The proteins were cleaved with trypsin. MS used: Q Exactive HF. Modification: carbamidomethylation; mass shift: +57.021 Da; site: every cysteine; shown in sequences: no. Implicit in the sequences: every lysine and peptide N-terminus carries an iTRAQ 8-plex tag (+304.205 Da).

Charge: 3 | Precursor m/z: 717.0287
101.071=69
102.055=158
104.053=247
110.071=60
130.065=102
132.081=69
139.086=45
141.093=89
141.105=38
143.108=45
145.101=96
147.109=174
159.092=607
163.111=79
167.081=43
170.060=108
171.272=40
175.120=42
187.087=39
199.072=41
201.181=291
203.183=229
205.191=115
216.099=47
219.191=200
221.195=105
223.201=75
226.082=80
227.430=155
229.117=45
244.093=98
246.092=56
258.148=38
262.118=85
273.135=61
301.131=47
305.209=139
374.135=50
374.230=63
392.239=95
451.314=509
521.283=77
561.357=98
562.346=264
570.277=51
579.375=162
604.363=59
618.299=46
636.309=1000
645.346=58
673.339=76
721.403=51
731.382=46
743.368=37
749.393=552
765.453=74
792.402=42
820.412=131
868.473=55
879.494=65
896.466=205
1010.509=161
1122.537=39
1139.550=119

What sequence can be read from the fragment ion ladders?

For the precursor at m/z 717.0287 in charge state 3+, the neutral mass is 2148.064 Da.

y ions read from the C-terminal end; the starting point is water plus a proton (19.018):
y1 451.314: +432.296 = K(+304.21)
y2 579.375: +128.061 = Q
y3 765.453: +186.078 = W
y4 879.494: +114.041 = N
Remaining mass between the last y ion and MH+: 1269.58 = a gap (residues unknown)

b series | from N-terminus | start H+ (1.007):
b1 392.239: +391.232 = S with the terminal +304.21
b2 521.283: +129.044 = E
b3 636.309: +115.026 = D
b4 749.393: +113.084 = L/I
b5 896.466: +147.073 = F
b6 1010.509: +114.043 = N
b7 1139.550: +129.041 = E

Across the two ladders, b 1139.550 to the complement of y 879.494: 131.03 = M

The peptide assignment is SEDLFNEMNWQK, for which the calculated mass is 2148.077 Da. The steps do not tell L from I, so the letters chosen there are not shown by the ladders.

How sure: very strong, 99%
Marked peaks: y1 451.314 | y2 579.375 | y3 765.453 | y4 879.494 | b1 392.239 | b2 521.283 | b3 636.309 | b4 749.393 | b5 896.466 | b6 1010.509 | b7 1139.550 | y2-NH3 562.346 | b3-H2O 618.299 | b4-H2O 731.382 | b7-NH3 1122.537 | a4 721.403 | a5 868.473 | internal NE-CO 216.099 | internal NE-H2O 226.082 | internal DL 229.117 | internal NE 244.093 | internal FN 262.118 | Q immonium 101.071 | E immonium 102.055 | M immonium 104.053 | W immonium 159.092 | intact tag 305.209